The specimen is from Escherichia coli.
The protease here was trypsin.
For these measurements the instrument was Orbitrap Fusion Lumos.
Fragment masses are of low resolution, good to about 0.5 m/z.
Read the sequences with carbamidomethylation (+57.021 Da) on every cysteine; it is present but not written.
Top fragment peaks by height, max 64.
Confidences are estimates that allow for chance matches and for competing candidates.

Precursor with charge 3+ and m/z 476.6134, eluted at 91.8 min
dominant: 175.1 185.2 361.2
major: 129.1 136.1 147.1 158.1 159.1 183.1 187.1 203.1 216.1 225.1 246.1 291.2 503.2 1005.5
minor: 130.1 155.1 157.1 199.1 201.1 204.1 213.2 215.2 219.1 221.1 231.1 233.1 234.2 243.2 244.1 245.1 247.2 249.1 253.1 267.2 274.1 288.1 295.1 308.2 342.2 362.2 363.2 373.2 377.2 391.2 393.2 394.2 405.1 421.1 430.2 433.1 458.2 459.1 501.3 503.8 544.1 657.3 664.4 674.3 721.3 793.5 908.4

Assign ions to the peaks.
136.1 imm(Y), 157.1 y1-H2O, 158.1 y1-NH3, 175.1 y1, 185.2 a2, 187.1 y3(2+), 213.2 b2, 274.1 y2, 373.2 y3, 501.3 y4, 503.2 y8(2+), 664.4 y5, 793.5 y6, 908.4 y7, 1005.5 y8

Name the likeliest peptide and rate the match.
VIPLPDEYKVVR (99%)

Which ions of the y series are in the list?
y1, y2, y3, y4, y5, y6, y7 and y8.